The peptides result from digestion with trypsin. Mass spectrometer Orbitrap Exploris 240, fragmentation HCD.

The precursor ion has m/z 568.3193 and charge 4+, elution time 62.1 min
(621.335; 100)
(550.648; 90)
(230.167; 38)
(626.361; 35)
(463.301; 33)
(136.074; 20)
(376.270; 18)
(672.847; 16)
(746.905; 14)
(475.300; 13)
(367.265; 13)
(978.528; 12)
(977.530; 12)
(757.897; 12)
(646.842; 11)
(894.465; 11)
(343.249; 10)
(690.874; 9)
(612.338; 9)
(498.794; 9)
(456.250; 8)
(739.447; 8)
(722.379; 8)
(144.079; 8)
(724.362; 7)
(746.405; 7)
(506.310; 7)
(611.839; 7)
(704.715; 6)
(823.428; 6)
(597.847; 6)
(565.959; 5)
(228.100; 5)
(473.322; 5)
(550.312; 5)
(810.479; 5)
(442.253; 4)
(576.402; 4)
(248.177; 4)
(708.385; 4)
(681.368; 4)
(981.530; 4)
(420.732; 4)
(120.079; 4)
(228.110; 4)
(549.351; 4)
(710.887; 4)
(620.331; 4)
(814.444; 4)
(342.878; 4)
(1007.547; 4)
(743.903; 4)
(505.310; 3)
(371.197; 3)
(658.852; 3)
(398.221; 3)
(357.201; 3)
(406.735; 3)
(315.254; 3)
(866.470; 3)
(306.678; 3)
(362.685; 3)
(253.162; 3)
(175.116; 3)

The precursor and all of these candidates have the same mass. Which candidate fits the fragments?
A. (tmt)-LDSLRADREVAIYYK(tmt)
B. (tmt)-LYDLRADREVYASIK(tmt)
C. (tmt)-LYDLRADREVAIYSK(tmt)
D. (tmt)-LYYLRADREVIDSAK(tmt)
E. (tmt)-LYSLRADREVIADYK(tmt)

C ((tmt)-LYDLRADREVAIYSK(tmt)).

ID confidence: 99%
Explained peaks:
ion	m/z
y1	376.270
y2	463.301
y3	626.361
y4	739.447
y5	810.479
y8++	597.847
y10++	690.874
y12+++	550.648
b1	343.249
b2	506.310
b3	621.335
b9++	681.368
y9-NH3++	646.842
b9-NH3++	672.847
b10-NH3++	722.379
b11-NH3++	757.897
b12-NH3++	814.444
a1	315.254
int. DLRA	456.250
imm. Y	136.074
whole tag	230.167